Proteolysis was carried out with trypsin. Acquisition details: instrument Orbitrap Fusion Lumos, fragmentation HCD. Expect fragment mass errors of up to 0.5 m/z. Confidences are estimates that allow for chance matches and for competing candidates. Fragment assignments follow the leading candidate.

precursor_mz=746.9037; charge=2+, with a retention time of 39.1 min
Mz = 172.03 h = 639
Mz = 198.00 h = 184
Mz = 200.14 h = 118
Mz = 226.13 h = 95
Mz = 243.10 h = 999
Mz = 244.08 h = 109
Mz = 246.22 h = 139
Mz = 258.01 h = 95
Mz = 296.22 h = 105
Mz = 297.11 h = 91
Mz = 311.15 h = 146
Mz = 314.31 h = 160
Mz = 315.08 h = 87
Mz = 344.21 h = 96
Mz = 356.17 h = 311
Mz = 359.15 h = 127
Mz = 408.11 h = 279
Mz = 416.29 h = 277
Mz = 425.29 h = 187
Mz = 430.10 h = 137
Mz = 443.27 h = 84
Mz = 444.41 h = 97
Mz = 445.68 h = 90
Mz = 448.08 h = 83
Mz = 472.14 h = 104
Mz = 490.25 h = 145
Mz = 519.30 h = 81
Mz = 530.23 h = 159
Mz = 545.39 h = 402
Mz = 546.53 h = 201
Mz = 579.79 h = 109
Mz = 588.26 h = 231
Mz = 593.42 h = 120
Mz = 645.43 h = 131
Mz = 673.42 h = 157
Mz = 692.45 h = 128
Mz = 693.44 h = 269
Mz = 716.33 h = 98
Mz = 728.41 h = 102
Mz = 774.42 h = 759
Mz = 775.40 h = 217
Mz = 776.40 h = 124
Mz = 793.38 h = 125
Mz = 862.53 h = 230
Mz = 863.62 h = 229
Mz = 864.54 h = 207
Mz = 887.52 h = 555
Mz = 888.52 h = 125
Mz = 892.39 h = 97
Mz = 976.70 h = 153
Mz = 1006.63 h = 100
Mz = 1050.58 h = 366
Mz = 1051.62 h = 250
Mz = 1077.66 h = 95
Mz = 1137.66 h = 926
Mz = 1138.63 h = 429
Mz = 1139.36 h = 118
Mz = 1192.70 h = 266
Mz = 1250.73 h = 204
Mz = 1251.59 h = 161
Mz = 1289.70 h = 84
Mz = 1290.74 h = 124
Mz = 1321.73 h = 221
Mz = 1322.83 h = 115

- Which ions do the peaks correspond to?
  246.22 -> y2 +VK; 416.29 -> y4 +AV; 545.39 -> y5 +E; 673.42 -> y6 +Q; 774.42 -> y7 +T; 887.52 -> y8 +I; 444.41 -> y8++; 1050.58 -> y9 +Y; 1137.66 -> y10 +S; 1250.73 -> y11 +I; 1321.73 -> y12 +A; 172.03 -> b1 +[+43.0058]-Q; 243.10 -> b2 +A; 356.17 -> b3 +I; 443.27 -> b4 +S; 1077.66 -> b9; 226.13 -> b2-NH3; 425.29 -> b4-H2O; 588.26 -> b5-H2O; 775.40 -> y7 isotope; 888.52 -> y8 isotope; 1051.62 -> y9 isotope; 1138.63 -> y10 isotope; 1251.59 -> y11 isotope; 1322.83 -> y12 isotope

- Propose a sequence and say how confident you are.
  [+43.0058]-QAISYITQEAVVK
P(correct): 0.90
Runners-up: none

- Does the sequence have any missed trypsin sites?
  Count: 0.

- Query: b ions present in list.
  b1, b2, b3, b4 and b9.

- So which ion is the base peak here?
  The ion b2 accounts for m/z 243.10: the first 2 residues (QA), charge 1+.

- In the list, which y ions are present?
  y2, y4, y5, y6, y7, y8, y9, y10, y11 and y12.